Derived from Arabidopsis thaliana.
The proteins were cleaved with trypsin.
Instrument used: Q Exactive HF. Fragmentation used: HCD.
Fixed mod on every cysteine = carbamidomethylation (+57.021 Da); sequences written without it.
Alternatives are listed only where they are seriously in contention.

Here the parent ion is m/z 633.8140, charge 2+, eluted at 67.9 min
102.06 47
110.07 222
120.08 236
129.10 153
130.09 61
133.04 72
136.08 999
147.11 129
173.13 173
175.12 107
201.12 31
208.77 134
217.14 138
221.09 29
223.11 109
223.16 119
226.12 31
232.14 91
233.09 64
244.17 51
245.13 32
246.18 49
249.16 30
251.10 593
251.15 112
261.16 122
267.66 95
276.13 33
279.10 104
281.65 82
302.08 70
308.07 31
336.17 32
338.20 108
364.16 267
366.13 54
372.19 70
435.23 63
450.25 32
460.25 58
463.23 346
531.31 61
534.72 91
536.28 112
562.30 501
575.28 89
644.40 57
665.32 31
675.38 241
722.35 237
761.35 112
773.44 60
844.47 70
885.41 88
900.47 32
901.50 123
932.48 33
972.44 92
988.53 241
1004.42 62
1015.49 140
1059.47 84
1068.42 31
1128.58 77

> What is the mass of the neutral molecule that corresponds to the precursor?
From (m/z − 1.00728) × 2 we get 1265.613 Da.

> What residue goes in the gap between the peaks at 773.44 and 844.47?
The residue mass of alanine (A) is 71.04, which matches the gap of 71.03.

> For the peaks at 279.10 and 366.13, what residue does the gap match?
The peaks are 87.03 apart, matching serine (S) with residue mass 87.03.

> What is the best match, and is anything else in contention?
N(deam)YSGAELEGVVK, 95%

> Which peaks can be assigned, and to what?
imm. E = 102.06, y1-H2O+ = 129.10, y1-NH3+ = 130.09, imm. Y = 136.08, y1+ = 147.11, y2+ = 246.18, a2+ = 251.10, b2+ = 279.10, b3+ = 366.13, y5+ = 531.31, y6+ = 644.40, y7+ = 773.44, y8+ = 844.47, y9+ = 901.50, y10+ = 988.53, b10-NH3+ = 1004.42

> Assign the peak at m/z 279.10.
Ion: b2+. m/z: 279.10. Corresponds to the first 2 residues (NY), charge 1+.